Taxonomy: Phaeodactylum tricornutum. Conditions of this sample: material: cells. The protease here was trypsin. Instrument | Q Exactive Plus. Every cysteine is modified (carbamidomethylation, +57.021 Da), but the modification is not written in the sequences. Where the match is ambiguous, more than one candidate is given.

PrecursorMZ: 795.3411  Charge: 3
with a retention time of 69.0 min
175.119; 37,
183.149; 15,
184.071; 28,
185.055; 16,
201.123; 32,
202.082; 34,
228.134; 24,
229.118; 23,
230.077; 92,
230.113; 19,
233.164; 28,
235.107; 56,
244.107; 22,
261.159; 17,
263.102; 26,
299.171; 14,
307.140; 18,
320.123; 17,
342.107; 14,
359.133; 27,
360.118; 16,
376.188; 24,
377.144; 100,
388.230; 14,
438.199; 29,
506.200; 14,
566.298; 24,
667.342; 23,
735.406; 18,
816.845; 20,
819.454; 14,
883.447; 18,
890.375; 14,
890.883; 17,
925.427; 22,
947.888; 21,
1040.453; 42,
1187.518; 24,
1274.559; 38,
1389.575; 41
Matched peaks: 438.199 (y3), 566.298 (y4), 667.342 (y5), 925.427 (y7), 1040.453 (y8), 1187.518 (y9), 1274.559 (y10), 1389.575 (y11), 816.845 (y13²⁺), 890.375 (y14²⁺), 947.888 (y15²⁺), 230.077 (b2), 377.144 (b3), 359.133 (b3-H2O), 360.118 (b3-NH3), 202.082 (a2), 201.123 (int ID-CO), 229.118 (int ID), 233.164 (int FI-CO), 235.107 (int SF), 244.107 (int GW), 261.159 (int FI), 263.102 (int DF), 320.123 (int DFG), 376.188 (int DFI), 506.200 (int DFGW), 890.883 (y14²⁺ iso1)
Peptide call: NDFIDFGWDSFDEETKM[+31.9898]QK
Certainty: very likely, 90%
Alternatives: none found
PTMs: dioxidation on M17; Monoisotopic mass: 2382.9951 Da; Mass error: +2.7 ppm; Backbone bonds with an ion: 13 of 18; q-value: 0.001; Order not fixed by the main ion series: N1-D2, G7-W8, M17-K19